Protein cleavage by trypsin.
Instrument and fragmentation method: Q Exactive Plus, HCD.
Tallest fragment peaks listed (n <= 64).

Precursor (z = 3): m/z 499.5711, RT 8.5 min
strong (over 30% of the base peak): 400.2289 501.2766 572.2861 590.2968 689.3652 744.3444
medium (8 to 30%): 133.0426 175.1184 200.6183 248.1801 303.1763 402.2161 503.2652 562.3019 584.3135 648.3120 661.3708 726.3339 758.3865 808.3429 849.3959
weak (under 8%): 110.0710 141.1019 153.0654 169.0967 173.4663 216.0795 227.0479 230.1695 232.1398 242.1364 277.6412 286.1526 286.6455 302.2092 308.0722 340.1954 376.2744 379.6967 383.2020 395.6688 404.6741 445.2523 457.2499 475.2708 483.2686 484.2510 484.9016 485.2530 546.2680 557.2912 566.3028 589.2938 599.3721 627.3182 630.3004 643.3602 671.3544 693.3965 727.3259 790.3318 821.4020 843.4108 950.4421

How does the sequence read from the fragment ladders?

The precursor appears at m/z 499.5711 with charge 3+; its neutral mass is 1495.691 Da.

y ladder, starting at 19.018 for water plus a proton, read from the C-terminus:
y1 175.1184: +156.1006 = R
y2 232.1398: +57.0214 = G
y3 303.1763: +71.0365 = A
y4 400.2289: +97.0526 = P
y5 501.2766: +101.0477 = T
y6 648.3120: +147.0354 = M(+15.99)
y7 808.3429: +160.0309 = C(+57.02)
Beyond the last y ion, up to the whole peptide (MH+): 688.36 = an unread stretch

Series: b; read from: N-terminus; start: a proton (1.007):
b2 402.2161: +401.2088 = a gap that may be D + G, after taking off the terminal +229.16 (this step gives no order)
b3 503.2652: +101.0491 = T
b4 590.2968: +87.0316 = S
b5 689.3652: +99.0684 = V
b6 849.3959: +160.0307 = C(+57.02)

The steps fix [401.2088]TSVC[Carbamidomethyl]M[Oxidation]TPAGR, where a mass stands for residues that they leave open.

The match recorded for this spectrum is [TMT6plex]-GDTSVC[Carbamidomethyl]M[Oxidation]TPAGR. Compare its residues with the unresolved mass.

Gap 401.2088 -> [TMT6plex]-GD (401.211)
The whole peptide comes to 1495.696 Da, against 1495.691 measured.

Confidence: high, 99%
Fragment annotation:
- 133.0426: Imm-C(cam)
- 141.1019: int PA-CO
- 169.0967: int PA
- 175.1184: y_1
- 200.6183: y_4++
- 230.1695: whole tag
- 232.1398: y_2
- 242.1364: y_5-H2O++
- 286.1526: y_3-NH3
- 303.1763: y_3
- 308.0722: int C[Carbamidomethyl]M[Oxidation]
- 383.2020: y_4-NH3
- 395.6688: y_7-H2O++
- 400.2289: y_4
- 402.2161: b_2
- 404.6741: y_7++
- 475.2708: a_3
- 483.2686: y_5-H2O
- 484.2510: y_5-NH3
- 485.2530: b_3-H2O
- 501.2766: y_5
- 503.2652: b_3
- 562.3019: a_4
- 572.2861: b_4-H2O
- 584.3135: y_6-CH4SO
- 590.2968: b_4
- 630.3004: y_6-H2O
- 648.3120: y_6
- 661.3708: a_5
- 671.3544: b_5-H2O
- 689.3652: b_5
- 744.3444: y_7-CH4SO
- 790.3318: y_7-H2O
- 808.3429: y_7
- 821.4020: a_6
- 843.4108: y_8-CH4SO
- 849.3959: b_6